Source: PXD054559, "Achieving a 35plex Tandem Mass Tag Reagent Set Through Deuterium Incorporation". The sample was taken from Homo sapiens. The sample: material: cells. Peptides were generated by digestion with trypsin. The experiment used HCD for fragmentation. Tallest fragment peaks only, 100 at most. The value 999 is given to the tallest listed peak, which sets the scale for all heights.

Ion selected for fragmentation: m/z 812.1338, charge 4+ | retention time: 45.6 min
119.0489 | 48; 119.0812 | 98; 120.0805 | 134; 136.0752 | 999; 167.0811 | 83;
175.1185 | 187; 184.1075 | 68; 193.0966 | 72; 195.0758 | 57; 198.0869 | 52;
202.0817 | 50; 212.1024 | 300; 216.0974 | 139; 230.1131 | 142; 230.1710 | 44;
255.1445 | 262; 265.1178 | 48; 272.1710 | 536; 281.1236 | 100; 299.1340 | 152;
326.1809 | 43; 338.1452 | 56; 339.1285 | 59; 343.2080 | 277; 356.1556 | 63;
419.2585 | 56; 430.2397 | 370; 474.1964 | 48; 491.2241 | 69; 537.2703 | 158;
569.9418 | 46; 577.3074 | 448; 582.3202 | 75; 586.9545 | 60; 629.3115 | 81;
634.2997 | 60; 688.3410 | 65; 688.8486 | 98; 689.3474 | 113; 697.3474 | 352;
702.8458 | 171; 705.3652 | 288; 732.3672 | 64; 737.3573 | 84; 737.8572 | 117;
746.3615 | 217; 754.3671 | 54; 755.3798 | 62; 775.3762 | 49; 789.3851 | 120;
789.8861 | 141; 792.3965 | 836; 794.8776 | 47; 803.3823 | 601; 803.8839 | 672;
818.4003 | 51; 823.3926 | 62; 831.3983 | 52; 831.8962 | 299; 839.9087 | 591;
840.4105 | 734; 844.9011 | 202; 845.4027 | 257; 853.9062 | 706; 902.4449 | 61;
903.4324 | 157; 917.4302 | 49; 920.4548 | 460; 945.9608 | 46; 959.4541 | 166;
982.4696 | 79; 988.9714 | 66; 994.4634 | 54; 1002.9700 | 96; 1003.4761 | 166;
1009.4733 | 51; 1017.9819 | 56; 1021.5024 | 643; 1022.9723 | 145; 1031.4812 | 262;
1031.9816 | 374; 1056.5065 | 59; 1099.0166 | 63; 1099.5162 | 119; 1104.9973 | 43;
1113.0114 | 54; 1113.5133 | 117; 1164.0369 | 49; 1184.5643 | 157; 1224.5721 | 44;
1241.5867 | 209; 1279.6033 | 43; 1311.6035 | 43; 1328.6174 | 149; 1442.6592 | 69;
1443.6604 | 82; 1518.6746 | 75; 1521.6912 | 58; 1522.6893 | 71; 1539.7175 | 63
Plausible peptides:
* [+304.2071]-GGYDGYRPSFSNTPNSGYTQSQFSAPR [secure]
Modifications: a TMTpro tag on the N-terminus; Backbone bonds with an ion: 24 of 26; Organism: Homo sapiens; Observed mass: 3244.506 Da; Residues whose order the peaks leave open: G1-G2, P8-S9
Labelled peaks: y_1+ (175.12), y_2+ (272.17), y_3+ (343.21), y_4+ (430.24), y_5+ (577.31), y_6+ (705.37), y_7+ (792.40), y_8+ (920.45), y_9+ (1021.50), y_10+ (1184.56), y_11+ (1241.59), y_12+ (1328.62), y_13+ (1442.66), y_14+ (1539.72), b_2+ (419.26), b_3+ (582.32), b_4+ (697.35), b_5+ (754.37), b_6+ (917.43), b_7++ (537.27), b_9++ (629.31), b_10++ (702.85), b_11++ (746.36), b_12++ (803.38), b_13++ (853.91), b_15++ (959.45), b_16++ (1002.97), b_17++ (1031.48), b_18++ (1113.01), y_2-NH3+ (255.14), y_3-NH3+ (326.18), y_6-NH3+ (688.34), y_7-NH3+ (775.38), y_8-NH3+ (903.43), y_11-NH3+ (1224.57), y_12-NH3+ (1311.60), y_14-H2O+ (1521.69), y_14-NH3+ (1522.69), b_7-NH3+ (1056.51), b_11-H2O++ (737.36), b_13-H2O++ (844.90), b_16-NH3++ (994.46), b_17-NH3++ (1022.97), int(PN-CO) (184.11), int(NT-H2O) (198.09), int(SN) (202.08), int(PN) (212.10), int(NT) (216.10), int(TQ) (230.11), int(YT) (265.12), int(PNS-H2O) (281.12), int(PNS) (299.13), int(PNSG) (356.16), int(QSQF) (491.22), imm F (120.08), imm Y (136.08), b_11-H2O++ isotope (737.86), b_12++ isotope (803.88), b_13-H2O++ isotope (845.40), b_16++ isotope (1003.48), b_17++ isotope (1031.98), b_18++ isotope (1113.51), y_13+ isotope (1443.66)